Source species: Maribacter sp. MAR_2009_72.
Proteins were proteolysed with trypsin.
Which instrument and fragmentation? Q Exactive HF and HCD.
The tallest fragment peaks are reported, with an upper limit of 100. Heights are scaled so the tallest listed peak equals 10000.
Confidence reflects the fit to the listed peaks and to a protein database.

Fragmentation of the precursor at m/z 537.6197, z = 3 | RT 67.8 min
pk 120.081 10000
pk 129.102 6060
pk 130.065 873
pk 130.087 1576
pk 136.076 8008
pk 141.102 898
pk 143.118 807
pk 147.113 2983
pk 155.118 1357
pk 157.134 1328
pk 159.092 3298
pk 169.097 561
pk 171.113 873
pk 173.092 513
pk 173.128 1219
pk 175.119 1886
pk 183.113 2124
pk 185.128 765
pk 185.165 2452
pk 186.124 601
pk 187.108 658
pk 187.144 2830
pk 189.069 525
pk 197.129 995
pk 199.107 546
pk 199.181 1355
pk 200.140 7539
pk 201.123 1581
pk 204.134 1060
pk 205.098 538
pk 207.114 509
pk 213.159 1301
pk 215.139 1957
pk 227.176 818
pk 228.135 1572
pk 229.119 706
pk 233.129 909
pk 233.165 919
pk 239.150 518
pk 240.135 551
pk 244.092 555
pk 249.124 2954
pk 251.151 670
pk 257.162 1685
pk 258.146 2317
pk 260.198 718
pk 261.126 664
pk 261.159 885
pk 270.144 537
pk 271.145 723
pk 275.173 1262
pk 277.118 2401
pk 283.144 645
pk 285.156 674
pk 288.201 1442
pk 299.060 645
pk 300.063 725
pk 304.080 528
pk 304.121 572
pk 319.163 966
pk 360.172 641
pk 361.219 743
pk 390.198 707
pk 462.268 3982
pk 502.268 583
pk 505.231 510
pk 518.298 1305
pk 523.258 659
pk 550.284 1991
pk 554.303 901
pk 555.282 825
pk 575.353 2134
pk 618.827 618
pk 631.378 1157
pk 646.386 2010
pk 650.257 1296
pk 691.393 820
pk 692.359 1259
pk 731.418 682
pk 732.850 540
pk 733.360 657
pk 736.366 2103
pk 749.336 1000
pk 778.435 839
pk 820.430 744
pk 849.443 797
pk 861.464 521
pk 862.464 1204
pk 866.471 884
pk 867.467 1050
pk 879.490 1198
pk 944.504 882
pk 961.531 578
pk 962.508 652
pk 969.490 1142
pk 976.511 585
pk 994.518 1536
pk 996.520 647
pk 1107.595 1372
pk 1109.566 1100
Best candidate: NLFELDTFIKDQK
Chance of being right: 99%
Could also be: none in contention
Modified residues: none
Intensity explained: 34%
Bonds covered: 11 of 12
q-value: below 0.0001
Residues whose order the peaks leave open: N1-L2
Peak labels:
F immonium	120.081
y1-H2O+	129.102
y1-NH3+	130.087
y1+	147.113
a2+	200.140
b2+	228.135
y2-H2O+	257.162
y2-NH3+	258.146
y2+	275.173
y3+	390.198
int(FELD)	505.231
y4+	518.298
y9++	554.303
y10++	618.827
y5+	631.378
y11++	692.359
y6+	778.435
y7-NH3+	862.464
y7+	879.490
y8-H2O+	976.511
y8+	994.518
y9+	1107.595